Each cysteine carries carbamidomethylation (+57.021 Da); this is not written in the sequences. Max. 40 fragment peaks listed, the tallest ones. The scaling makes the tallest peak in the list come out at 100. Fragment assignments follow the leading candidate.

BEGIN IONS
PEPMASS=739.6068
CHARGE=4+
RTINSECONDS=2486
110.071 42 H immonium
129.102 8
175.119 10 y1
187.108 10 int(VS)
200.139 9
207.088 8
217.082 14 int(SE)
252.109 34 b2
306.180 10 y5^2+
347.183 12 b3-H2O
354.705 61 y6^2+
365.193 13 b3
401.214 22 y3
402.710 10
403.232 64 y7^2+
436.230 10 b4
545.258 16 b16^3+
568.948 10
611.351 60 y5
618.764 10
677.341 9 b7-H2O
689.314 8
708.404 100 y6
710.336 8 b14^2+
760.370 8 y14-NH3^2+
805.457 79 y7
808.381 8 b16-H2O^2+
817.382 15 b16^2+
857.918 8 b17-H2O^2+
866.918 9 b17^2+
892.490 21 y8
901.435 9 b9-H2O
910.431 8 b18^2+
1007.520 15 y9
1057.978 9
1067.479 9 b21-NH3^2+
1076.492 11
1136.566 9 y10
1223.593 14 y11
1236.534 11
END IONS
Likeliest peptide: HNIAGTTHSGAEKDVDVSEDSPPPLPER
Chance of being right: 99%
Also possible: -
Modified residues: none | Elemental formula: C124H195N37O47 | Monoisotopic mass: 2954.4006 Da | Error: -0.8 ppm | Share of listed intensity explained: 88% | Protein's organism: Homo sapiens | Observed mass: 2954.398 Da | Residues the ladder does not order: H1-N2, G5-D14, V15-D16, P24-L25, P26-E27

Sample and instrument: Taxonomy: Homo sapiens. Protease used: trypsin. Acquired with HCD fragmentation.